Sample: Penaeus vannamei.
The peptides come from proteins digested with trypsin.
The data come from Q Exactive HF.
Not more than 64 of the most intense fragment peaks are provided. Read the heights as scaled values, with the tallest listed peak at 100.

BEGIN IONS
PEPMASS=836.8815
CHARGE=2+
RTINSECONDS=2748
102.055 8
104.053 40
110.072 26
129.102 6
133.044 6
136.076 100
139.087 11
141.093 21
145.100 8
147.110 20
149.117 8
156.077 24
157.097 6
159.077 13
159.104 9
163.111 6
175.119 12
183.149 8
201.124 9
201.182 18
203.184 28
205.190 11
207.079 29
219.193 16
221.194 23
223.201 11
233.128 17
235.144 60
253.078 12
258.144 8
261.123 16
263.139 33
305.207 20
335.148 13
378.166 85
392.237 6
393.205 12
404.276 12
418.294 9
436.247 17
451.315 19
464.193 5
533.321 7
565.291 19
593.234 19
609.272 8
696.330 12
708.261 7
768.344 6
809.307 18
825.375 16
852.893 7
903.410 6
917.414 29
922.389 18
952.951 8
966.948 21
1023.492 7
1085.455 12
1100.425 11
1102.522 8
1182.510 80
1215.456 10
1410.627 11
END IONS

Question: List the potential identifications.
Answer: YVDLPYLTDEEC[+57.0215]R
Estimated probability: 0.99

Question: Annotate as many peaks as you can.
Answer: immonium E at 102.06 | immonium C(cam) at 133.04 | immonium Y at 136.08 | y(1) at 175.12 | internal PY-CO at 233.13 | a(2) at 235.14 | internal PY at 261.12 | b(2) at 263.14 | y(2) at 335.15 | b(3) at 378.17 | y(3) at 464.19 | y(4) at 593.23 | y(5) at 708.26 | y(6) at 809.31 | y(7) at 922.39 | y(8) at 1085.46 | y(9) at 1182.51 | y(11) at 1410.63

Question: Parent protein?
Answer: Peptidase S1 domain-containing protein (C7M84_010061, A0A423T534), residues 611 to 623; the same sequence is also encoded elsewhere (other genes: 1).

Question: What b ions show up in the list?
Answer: b2 and b3.

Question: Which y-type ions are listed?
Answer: y1, y2, y3, y4, y5, y6, y7, y8, y9 and y11.